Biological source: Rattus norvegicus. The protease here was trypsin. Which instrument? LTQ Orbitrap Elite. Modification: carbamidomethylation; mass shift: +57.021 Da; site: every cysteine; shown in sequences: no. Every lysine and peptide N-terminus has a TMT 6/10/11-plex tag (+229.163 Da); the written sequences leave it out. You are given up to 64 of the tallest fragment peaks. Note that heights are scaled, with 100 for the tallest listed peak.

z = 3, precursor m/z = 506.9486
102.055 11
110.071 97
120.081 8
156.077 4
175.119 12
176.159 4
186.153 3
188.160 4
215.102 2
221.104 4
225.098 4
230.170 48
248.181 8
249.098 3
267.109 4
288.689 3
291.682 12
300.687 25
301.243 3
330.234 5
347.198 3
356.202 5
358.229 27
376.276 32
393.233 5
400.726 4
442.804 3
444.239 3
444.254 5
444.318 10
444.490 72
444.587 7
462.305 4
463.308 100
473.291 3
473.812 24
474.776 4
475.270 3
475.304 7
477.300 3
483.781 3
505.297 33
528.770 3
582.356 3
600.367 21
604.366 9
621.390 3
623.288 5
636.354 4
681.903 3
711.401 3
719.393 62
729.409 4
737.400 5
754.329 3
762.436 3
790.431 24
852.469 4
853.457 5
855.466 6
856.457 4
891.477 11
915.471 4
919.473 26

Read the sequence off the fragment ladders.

Converting the precursor at m/z 506.9486 (3+) to neutral mass gives 1517.824 Da.

Starting from water plus a proton (19.018), the y series reads from the C-terminus:
y1 376.276: +357.258 = K(+229.16)
y2 463.308: +87.032 = S
y3 600.367: +137.059 = H
y4 729.409: +129.042 = E
y? 915.471: +186.062 = maybe W, or A + D, or E + G; order not shown
What remains between the final y ion and the whole peptide (MH+)? 603.36 = a gap that this step does not resolve

The b series goes from the N-terminus, and its starting value is a proton (1.007):
b1 358.229: +357.222 = Q with the terminal +229.16
b2 505.297: +147.068 = F
b3 604.366: +99.069 = V
b4 719.393: +115.027 = D
b5 790.431: +71.038 = A
b6 919.473: +129.042 = E
Interval from the last b ion to the full peptide (MH+ less H2O): 581.35 = a gap that this step does not resolve

With a calculated mass of 1517.824 Da, QFVDAEHSK is the matched peptide.

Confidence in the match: 99%
Fragment assignments: 102.055 (E immonium), 110.071 (H immonium), 120.081 (F immonium), 215.102 (internal-VD), 225.098 (internal-HS), 230.170 (cleaved tag), 249.098 (internal-EH-18), 267.109 (internal-EH), 291.682 (y3-18^2), 300.687 (y3^2), 330.234 (a1), 356.202 (y4-18^2), 358.229 (b1), 376.276 (y1), 400.726 (y5^2), 463.308 (y2), 477.300 (a2), 505.297 (b2), 528.770 (b7^2), 582.356 (y3-18), 600.367 (y3), 604.366 (b3), 711.401 (y4-18), 719.393 (b4), 729.409 (y4), 762.436 (a5), 790.431 (b5), 891.477 (a6), 915.471 (y6), 919.473 (b6)